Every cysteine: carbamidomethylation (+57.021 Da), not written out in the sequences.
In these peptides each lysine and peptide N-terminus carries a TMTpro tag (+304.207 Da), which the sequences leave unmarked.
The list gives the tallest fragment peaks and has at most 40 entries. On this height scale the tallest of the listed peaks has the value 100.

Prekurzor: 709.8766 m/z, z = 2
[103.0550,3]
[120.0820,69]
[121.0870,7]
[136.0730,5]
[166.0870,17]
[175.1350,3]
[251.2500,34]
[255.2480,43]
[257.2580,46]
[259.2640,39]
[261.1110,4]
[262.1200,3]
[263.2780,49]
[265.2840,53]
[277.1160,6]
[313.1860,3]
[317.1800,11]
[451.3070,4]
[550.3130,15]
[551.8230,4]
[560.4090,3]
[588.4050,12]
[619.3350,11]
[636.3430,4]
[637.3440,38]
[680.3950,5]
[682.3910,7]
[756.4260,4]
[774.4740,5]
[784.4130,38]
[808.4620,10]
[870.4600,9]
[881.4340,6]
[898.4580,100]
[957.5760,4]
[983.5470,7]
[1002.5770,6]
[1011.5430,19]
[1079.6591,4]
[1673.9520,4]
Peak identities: 166.0870 -> y(1)+ +F, 550.3130 -> b(3)+ +SSA, 637.3440 -> b(4)+ +S, 784.4130 -> b(5)+ +F, 898.4580 -> b(6)+ +N, 1011.5430 -> b(7)+ +I, 277.1160 -> y(2)-H2O+, 619.3350 -> b(4)-H2O+, 881.4340 -> b(6)-NH3+, 870.4600 -> a(6)+, 983.5470 -> a(7)+, 262.1200 -> internal FN, 120.0820 -> F immonium, 121.0870 -> F immonium 13C
Peptide: SSASFNIIEF (secure, 99%)
PTMs: only the fixed ones; Mass error: -1.9 ppm; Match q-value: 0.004; Measured neutral mass: 1417.739 Da; Peptide ends: one end was not made by the enzyme

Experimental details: The sample material stems from Cricetulus griseus. Sample details: run type: fraction series; strain: CHO-K1 GS; material: cells; extract: tryptic peptides, high pH reversed-phase fraction; fraction: fraction 3. Digested with trypsin. Tandem mass spectra were obtained on timsTOF Pro.